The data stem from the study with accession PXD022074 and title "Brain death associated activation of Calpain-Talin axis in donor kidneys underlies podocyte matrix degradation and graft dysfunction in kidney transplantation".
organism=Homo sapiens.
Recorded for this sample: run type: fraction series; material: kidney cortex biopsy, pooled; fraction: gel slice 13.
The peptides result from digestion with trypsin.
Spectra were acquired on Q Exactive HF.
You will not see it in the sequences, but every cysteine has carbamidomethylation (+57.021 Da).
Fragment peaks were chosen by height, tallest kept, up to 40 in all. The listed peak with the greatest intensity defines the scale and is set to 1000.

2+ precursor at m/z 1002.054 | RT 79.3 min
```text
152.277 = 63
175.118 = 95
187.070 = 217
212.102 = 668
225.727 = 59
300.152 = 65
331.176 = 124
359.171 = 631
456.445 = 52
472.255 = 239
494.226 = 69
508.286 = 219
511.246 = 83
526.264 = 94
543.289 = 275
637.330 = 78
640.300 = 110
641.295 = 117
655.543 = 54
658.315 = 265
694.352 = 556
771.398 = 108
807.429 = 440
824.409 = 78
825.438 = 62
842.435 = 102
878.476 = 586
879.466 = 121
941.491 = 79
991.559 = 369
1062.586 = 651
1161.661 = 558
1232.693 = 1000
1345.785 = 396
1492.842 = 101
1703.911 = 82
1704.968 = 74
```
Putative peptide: [Acetyl]-SGLPNFLAVALALGELGYR
How sure: 50%
Also possible: anything else (50%)
Observed mass: 2002.093 Da
Identified fragments: y1 at 175.118; y4 at 508.286; y5 at 637.330; y6 at 694.352; y7 at 807.429; y8 at 878.476; y9 at 991.559; y10 at 1062.586; y11 at 1161.661; y12 at 1232.693; y13 at 1345.785; y14 at 1492.842; y16 at 1703.911; b2 at 187.070; b3 at 300.152; b5 at 511.246; b6 at 658.315; b7 at 771.398; b8 at 842.435; b9 at 941.491; b5-NH3 at 494.226; b6-H2O at 640.300; b6-NH3 at 641.295; b8-H2O at 824.409; internal-PN at 212.102; internal-PNF at 359.171; internal-LPNF at 472.255; internal-PNFLA at 543.289